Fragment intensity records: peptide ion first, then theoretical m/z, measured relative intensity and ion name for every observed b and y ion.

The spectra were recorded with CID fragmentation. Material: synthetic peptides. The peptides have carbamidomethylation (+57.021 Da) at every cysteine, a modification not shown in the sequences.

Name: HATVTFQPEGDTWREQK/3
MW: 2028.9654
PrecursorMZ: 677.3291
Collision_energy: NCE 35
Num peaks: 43
205.113 1 b4^2+
209.103 9 b2
275.171 5 y2
310.151 3 b3
329.171 2 b6^2+
373.701 5 y5^2+
393.201 3 b7^2+
404.214 5 y3
409.219 4 b4
424.225 10 y6^2+
481.738 6 y7^2+
506.248 2 b9^2+
510.249 19 y8^2+
510.267 19 b5
534.759 7 b10^2+
560.315 11 y4
574.770 10 y9^2+
592.273 9 b11^2+
623.297 53 y10^2+
657.336 26 b6
687.326 2 y11^2+
735.836 15 b13^2+
746.394 11 y5
760.860 9 y12^2+
785.394 21 b7
811.384 24 y13^2+
813.887 12 b14^2+
847.442 10 y6
860.918 15 y14^2+
878.408 24 b15^2+
882.447 5 b8
911.442 100 y15^2+
942.437 13 b16^2+
946.961 44 y16^2+
962.469 6 y7
1011.489 6 b9
1019.490 6 y8
1068.511 1 b10
1148.533 3 y9
1183.538 4 b11
1245.586 17 y10
1470.665 1 b13
1621.760 1 y13

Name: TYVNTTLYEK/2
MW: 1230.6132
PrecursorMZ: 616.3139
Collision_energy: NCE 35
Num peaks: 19
265.118 34 b2
276.155 2 y2
364.187 11 b3
377.703 1 y6^2+
439.219 11 y3
478.230 4 b4
484.258 4 y8^2+
552.303 7 y4
565.790 3 y9^2+
579.277 5 b5
653.350 12 y5
680.325 2 b6
754.398 14 y6
793.409 3 b7
868.441 53 y7
956.472 2 b8
967.509 100 y8
1085.515 3 b9
1130.573 1 y9

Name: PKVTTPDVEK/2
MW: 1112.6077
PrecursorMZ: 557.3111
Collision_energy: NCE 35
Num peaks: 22
226.155 30 b2
264.163 1 b5^2+
276.155 2 y2
294.155 1 y5^2+
325.223 26 b3
370.203 1 b7^2+
375.224 16 y3
395.203 1 y7^2+
426.271 5 b4
484.258 2 b9^2+
490.251 2 y4
508.785 31 y9^2+
527.319 11 b5
587.304 20 y5
624.372 1 b6
688.351 13 y6
739.398 16 b7
789.399 59 y7
838.467 6 b8
888.467 100 y8
967.509 11 b9
1016.562 2 y9

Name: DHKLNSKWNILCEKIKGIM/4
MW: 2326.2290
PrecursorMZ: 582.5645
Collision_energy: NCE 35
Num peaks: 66
165.429 1 b4^3+
191.098 1 b3^2+
203.443 1 b5^3+
224.633 1 y4^2+
230.484 2 y6^3+
232.454 1 b6^3+
253.093 29 b2
263.142 4 y2
273.498 1 y7^3+
275.152 1 b7^3+
281.175 1 y5^2+
320.164 1 y3
337.179 3 b8^3+
345.223 6 y6^2+
348.177 1 b6^2+
364.537 3 y9^3+
375.193 1 b9^3+
381.188 6 b3
402.231 3 y10^3+
409.744 5 y7^2+
412.225 24 b7^2+
440.246 2 y11^3+
448.259 10 y4
450.582 4 b11^3+
489.759 7 y8^2+
494.272 18 b4
502.272 9 y12^3+
505.264 9 b8^2+
546.301 35 y9^2+
561.343 29 y5
562.286 23 b9^2+
573.981 30 y14^3+
589.638 3 b14^3+
602.843 15 y10^2+
608.315 5 b5
611.995 8 y15^3+
618.828 22 b10^2+
627.333 4 b15^3+
649.690 54 y16^3+
659.865 24 y11^2+
675.370 10 b11^2+
689.438 30 y6
695.347 11 b6
752.904 100 y12^2+
755.385 9 b12^2+
816.952 6 y13^2+
818.480 13 y7
819.906 9 b13^2+
823.442 9 b7
860.468 5 y14^2+
883.954 3 b14^2+
917.489 3 y15^2+
940.496 4 b15^2+
974.031 3 y16^2+
978.511 13 y8
1004.543 1 b16^2+
1009.521 1 b8
1089.596 1 b18^2+
1091.595 4 y9
1106.608 1 y18^2+
1123.564 1 b9
1204.679 1 y10
1236.648 1 b10
1318.722 1 y11
1349.732 1 b11
1504.802 1 y12

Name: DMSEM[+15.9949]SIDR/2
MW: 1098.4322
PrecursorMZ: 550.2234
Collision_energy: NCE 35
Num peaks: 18
175.119 6 y1
247.075 5 b2
290.146 5 y2
319.152 1 y5^2+
334.107 2 b3
383.674 1 y6^2+
403.230 4 y3
427.190 7 y7^2+
463.149 6 b4
490.262 10 y4
492.710 100 y8^2+
610.185 5 b5
637.297 6 y5
697.217 4 b6
766.340 4 y6
810.301 2 b7
853.372 21 y7
925.328 5 b8

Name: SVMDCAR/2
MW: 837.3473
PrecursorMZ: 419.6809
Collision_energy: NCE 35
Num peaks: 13
175.119 4 y1
187.108 28 b2
246.156 1 y2
261.110 1 y4^2+
318.148 5 b3
326.631 24 y5^2+
406.187 3 y3
433.175 1 b4
521.214 17 y4
593.206 2 b5
652.254 100 y5
664.243 2 b6
751.323 1 y6

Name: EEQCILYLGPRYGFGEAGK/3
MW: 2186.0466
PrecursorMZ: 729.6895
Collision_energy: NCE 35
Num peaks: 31
231.121 1 y5^2+
259.092 2 b2
275.171 1 y3
333.166 1 y7^2+
387.151 2 b3
404.214 1 y4
414.698 1 y8^2+
461.235 1 y5
541.275 16 y10^2+
547.182 1 b4
569.786 51 y11^2+
608.304 1 y6
626.328 35 y12^2+
660.266 3 b5
665.325 1 y7
680.340 1 b11^2+
707.859 84 y13^2+
761.872 1 b12^2+
764.401 100 y14^2+
773.350 3 b6
790.382 1 b13^2+
820.943 31 y15^2+
828.389 1 y8
900.959 31 y16^2+
936.413 1 b7
956.949 3 b16^2+
964.988 5 y17^2+
984.490 1 y9
992.467 1 b17^2+
1049.497 2 b8
1106.519 1 b9

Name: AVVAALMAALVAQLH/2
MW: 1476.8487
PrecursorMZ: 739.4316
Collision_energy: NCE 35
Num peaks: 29
269.161 4 y2
270.181 4 b3
341.218 6 b4
397.219 22 y3
412.255 7 b5
468.257 36 y4
477.265 11 y9^2+
525.340 15 b6
567.325 46 y5
569.326 7 y11^2+
604.845 29 y12^2+
654.379 100 y13^2+
656.380 23 b7
680.409 20 y6
703.913 20 y14^2+
727.417 20 b8
751.446 13 y7
798.454 22 b9
822.483 11 y8
911.538 21 b10
953.524 10 y9
1010.607 35 b11
1066.608 2 y10
1081.644 36 b12
1137.645 14 y11
1208.682 5 y12
1209.702 6 b13
1307.750 2 y13
1322.786 24 b14

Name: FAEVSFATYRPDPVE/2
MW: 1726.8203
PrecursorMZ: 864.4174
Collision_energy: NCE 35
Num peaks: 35
247.129 1 y2
344.182 16 y3
348.155 8 b3
447.224 8 b4
459.209 2 y4
524.259 1 y9^2+
534.256 6 b5
556.261 55 y5
586.790 1 b10^2+
597.793 1 y10^2+
635.317 10 b11^2+
641.309 1 y11^2+
681.324 11 b6
690.843 2 y12^2+
712.362 66 y6
741.357 10 b13^2+
752.361 15 b7
755.365 6 y13^2+
790.883 27 y14^2+
790.891 27 b14^2+
853.409 3 b8
875.426 34 y7
976.473 61 y8
1016.472 14 b9
1047.510 48 y9
1172.573 100 b10
1194.579 25 y10
1269.626 1 b11
1281.611 38 y11
1380.679 7 y12
1384.653 20 b12
1481.706 1 b13
1509.722 1 y13
1580.759 1 y14
1580.774 1 b14

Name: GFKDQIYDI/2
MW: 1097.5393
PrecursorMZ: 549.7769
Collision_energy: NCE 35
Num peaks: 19
205.097 6 b2
224.613 1 b4^2+
247.129 46 y2
333.192 5 b3
345.184 1 b6^2+
410.192 54 y3
426.716 3 b7^2+
447.732 2 y7^2+
448.219 5 b4
484.230 71 b8^2+
521.266 13 y8^2+
523.276 19 y4
576.278 17 b5
651.335 3 y5
689.362 84 b6
766.362 19 y6
852.425 100 b7
894.457 28 y7
967.452 44 b8

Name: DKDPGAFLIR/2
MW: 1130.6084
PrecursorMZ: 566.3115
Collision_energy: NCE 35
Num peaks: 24
175.119 1 y1
244.129 11 b2
257.119 1 b5^2+
288.203 1 y2
310.200 1 y5^2+
359.156 36 b3
366.172 1 b7^2+
387.237 3 y7^2+
401.287 2 y3
422.714 1 b8^2+
444.751 2 y8^2+
456.209 1 b4
479.256 1 b9^2+
508.798 24 y9^2+
513.230 1 b5
548.355 6 y4
584.267 1 b6
619.393 1 y5
676.414 4 y6
731.336 1 b7
773.467 100 y7
844.420 1 b8
888.494 31 y8
957.504 2 b9

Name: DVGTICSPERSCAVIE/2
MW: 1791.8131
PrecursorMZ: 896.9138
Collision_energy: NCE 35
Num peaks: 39
261.145 1 y2
272.124 1 b3
360.213 1 y3
373.172 1 b4
431.250 1 y4
482.232 1 y8^2+
486.256 1 b5
530.758 1 y9^2+
558.261 1 b10^2+
574.274 1 y10^2+
591.281 1 y5
646.286 2 b6
654.290 1 y11^2+
678.313 1 y6
681.792 1 b12^2+
710.832 1 y12^2+
717.311 9 b13^2+
733.319 5 b7
761.355 1 y13^2+
766.845 60 b14^2+
789.866 4 y14^2+
823.387 31 b15^2+
830.371 5 b8
834.414 2 y7
839.400 100 y15^2+
959.414 1 b9
963.456 1 y8
1060.509 5 y9
1115.515 3 b10
1147.541 4 y10
1202.547 2 b11
1307.572 5 y11
1362.578 2 b12
1420.656 1 y12
1433.615 4 b13
1521.704 1 y13
1532.683 12 b14
1578.725 1 y14
1645.767 1 b15

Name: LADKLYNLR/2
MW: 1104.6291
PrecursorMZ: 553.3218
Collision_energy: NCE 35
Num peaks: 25
175.119 3 y1
185.128 4 b2
214.629 1 b4^2+
271.171 1 b5^2+
283.158 1 y4^2+
288.203 4 y2
300.155 8 b3
339.700 3 y5^2+
352.703 1 b6^2+
402.246 16 y3
403.748 34 y6^2+
409.724 1 b7^2+
428.250 15 b4
461.261 52 y7^2+
466.266 1 b8^2+
496.780 37 y8^2+
541.334 25 b5
565.309 98 y4
678.393 100 y5
704.398 6 b6
806.488 15 y6
818.441 2 b7
921.515 21 y7
931.525 3 b8
992.552 3 y8

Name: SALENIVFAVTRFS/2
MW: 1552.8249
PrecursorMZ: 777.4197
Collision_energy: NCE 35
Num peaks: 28
253.118 20 y2
272.160 3 b3
401.203 7 b4
409.219 30 y3
414.224 3 y7^2+
463.758 5 y8^2+
510.267 49 y4
515.246 3 b5
520.300 3 y9^2+
577.322 16 y10^2+
609.336 32 y5
628.330 37 b6
651.364 100 b12^2+
680.373 31 y6
698.385 5 y12^2+
724.898 63 b13^2+
727.398 21 b7
827.441 39 y7
874.467 11 b8
926.509 30 y8
945.504 18 b9
1039.594 8 y9
1044.572 54 b10
1145.620 19 b11
1153.636 4 y10
1282.679 2 y11
1301.721 62 b12
1395.763 1 y12